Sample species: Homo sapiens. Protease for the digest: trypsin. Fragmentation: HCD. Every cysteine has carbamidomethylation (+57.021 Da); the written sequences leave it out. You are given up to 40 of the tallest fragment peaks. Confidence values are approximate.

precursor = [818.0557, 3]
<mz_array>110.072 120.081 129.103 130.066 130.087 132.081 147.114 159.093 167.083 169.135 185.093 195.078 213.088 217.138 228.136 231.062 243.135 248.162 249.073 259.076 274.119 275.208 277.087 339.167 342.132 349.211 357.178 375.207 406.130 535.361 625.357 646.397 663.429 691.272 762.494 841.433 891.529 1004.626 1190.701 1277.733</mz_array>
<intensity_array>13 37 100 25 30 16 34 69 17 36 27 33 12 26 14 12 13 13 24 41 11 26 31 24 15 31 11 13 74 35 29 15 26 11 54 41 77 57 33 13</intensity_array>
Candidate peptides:
#1 M(ox)EEMQQHNMSWIEVQFLKK (secure, 99%)
Modifications: oxidation on M1
Chemical formula: C107H166N28O32S3
Mass error: +2.8 ppm
Bonds covered: 11 of 18
Source protein: E3 ubiquitin-protein ligase ARIH1 (ARIH1, Q9Y4X5)
Residues: 442-460
Measured neutral mass: 2451.145 Da
Order not shown by the fragments: M1-E2, M4-M9, F16-L17
Ion assignments: 110.07 (Imm-H); 120.08 (Imm-F); 129.10 (y1-H2O); 130.09 (y1-NH3); 147.11 (y1); 159.09 (Imm-W); 213.09 (b2-CH4SO); 228.14 (internal-VQ); 243.14 (internal-IE); 259.08 (b2-H2O); 274.12 (internal-SW); 275.21 (y2); 277.09 (b2); 339.17 (internal-EVQ-H2O); 342.13 (b3-CH4SO); 357.18 (internal-EVQ); 375.21 (internal-VQF); 406.13 (b3); 535.36 (y4); 646.40 (y5-NH3); 663.43 (y5); 762.49 (y6); 891.53 (y7); 1004.63 (y8); 1190.70 (y9); 1277.73 (y10)